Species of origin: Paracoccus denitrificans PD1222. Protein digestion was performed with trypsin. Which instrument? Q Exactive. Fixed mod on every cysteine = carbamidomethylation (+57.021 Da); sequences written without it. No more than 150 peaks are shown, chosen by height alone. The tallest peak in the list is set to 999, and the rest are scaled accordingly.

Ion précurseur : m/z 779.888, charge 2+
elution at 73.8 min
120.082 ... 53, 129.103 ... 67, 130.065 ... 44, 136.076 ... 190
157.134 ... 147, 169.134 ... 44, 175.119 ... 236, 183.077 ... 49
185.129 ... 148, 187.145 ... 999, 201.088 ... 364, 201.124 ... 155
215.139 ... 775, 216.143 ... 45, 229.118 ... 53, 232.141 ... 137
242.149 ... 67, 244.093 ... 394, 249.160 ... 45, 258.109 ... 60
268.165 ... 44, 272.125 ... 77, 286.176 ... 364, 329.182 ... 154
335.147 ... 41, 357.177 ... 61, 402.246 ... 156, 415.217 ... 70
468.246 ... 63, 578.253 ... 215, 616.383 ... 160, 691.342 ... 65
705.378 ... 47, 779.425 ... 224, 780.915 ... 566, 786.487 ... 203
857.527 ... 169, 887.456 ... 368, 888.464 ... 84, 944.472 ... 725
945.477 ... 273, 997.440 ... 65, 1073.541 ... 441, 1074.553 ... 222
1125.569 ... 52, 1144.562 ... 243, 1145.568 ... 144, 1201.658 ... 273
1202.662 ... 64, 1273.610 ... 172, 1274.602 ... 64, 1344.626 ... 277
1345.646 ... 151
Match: TLAEAEGPVLGWCR (0.99)
Modified residues: only the fixed ones; Formula: C68H107N19O21S; Bonds covered: 10 of 13; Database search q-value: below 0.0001; Protein: Beta-lactamase hydrolase-like protein phosphatase-like domain-containing protein (Pden_4702, A1BB69); Residues: 90-103; Species: Paracoccus denitrificans; Residues the ladder does not order: T1-L2, P8-V9, G11-W12
Annotated peaks: int LA-28 at 157.134, y1 at 175.119, int AE-18 at 183.077, int LA at 185.129, a2 at 187.145, int AE at 201.088, b2 at 215.139, b2 isotope at 216.143, int AEG at 258.109, b3-18 at 268.165, int AEA at 272.125, b3 at 286.176, y2 at 335.147, b4 at 415.217, b5-18 at 468.246, y4 at 578.253, y5 at 691.342, y7 at 887.456, y7 isotope at 888.464, y8 at 944.472, y8 isotope at 945.477, y9 at 1073.541, y9 isotope at 1074.553, y10 at 1144.562, y10 isotope at 1145.568, y11 at 1273.610, y12 at 1344.626